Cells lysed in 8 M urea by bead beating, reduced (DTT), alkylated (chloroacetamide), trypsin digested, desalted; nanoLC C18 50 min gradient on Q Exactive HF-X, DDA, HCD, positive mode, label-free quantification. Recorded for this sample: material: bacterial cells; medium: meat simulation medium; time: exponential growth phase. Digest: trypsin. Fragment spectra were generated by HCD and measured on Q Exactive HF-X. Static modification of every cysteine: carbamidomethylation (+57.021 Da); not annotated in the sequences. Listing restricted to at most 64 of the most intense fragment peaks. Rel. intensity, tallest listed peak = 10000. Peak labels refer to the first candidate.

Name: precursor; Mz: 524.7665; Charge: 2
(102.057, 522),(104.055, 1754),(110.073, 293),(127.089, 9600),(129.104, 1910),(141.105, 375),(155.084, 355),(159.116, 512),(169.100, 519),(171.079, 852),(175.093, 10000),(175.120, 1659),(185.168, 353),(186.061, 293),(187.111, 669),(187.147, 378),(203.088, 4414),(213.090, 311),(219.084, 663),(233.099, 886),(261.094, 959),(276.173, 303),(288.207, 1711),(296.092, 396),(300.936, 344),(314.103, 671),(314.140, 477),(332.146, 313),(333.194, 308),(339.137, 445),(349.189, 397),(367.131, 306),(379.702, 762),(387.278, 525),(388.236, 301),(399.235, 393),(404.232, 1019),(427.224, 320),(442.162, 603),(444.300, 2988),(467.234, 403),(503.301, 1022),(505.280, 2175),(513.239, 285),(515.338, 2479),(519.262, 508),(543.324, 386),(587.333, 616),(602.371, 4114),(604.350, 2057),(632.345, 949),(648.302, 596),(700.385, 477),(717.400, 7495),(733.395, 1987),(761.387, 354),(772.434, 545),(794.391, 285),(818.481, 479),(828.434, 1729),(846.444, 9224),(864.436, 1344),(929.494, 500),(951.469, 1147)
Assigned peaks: {"y1": 175.120, "y2": 288.207, "y3": 387.278, "y4": 444.300, "y5": 515.338, "y6": 602.371, "y7": 717.400, "y8": 846.444, "b2": 203.088, "y8-H2O": 828.434, "a2": 175.093, "internal ME-CO": 233.099, "internal ME": 261.094, "imm E": 102.057, "imm M": 104.055}
Suggested sequence: AMEN[Deamidated]SAGVLR - high
PTMs: deamidation on N4
Formula: C42H73N13O16S
Error: +15.8 ppm
Bond coverage: 8 of 9
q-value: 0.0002
From protein: L-lactate dehydrogenase (ldh, A0A2X0QQL6)
Protein's organism: Brochothrix thermosphacta
Order not fixed by the main ion series: A1-M2